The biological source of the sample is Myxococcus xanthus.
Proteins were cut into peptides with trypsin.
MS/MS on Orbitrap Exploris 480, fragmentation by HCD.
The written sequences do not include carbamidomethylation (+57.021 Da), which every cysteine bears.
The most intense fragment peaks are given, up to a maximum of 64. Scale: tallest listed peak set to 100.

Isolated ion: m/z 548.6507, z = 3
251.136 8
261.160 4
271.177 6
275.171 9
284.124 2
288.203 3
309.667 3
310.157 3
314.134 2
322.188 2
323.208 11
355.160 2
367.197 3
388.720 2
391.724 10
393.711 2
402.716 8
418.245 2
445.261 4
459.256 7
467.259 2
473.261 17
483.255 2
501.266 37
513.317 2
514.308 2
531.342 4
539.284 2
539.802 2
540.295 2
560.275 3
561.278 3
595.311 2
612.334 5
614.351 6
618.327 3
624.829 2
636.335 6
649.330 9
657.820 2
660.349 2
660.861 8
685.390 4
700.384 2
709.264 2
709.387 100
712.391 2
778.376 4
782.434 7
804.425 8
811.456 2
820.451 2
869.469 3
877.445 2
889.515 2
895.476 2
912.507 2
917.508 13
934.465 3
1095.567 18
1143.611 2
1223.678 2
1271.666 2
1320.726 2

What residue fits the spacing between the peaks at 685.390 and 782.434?
For a gap of 97.044, the match is proline (P), with residue mass 97.053.

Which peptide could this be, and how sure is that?
1) ILPPKPESPALPEGAK, probability 0.99

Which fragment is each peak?
y14^2 709.387 | y5 501.266 | y11 1095.567 | y14^3 473.261 | internal PPK 323.208 | y8^2 391.724 | y3 275.171 | y13^2 660.861 | y5^2 251.136 | y8 782.434 | internal PPKPES 636.335 | y6 614.351 | y12^2 612.334 | y7 685.390 | y9 869.469 | internal PEGA 355.160 | internal PEG 284.124 | y5-H2O 483.255 | y14-H2O^2 700.384 | internal PESPAL 595.311 | y11-H2O^2 539.284 | y13 1320.726 | internal PES 314.134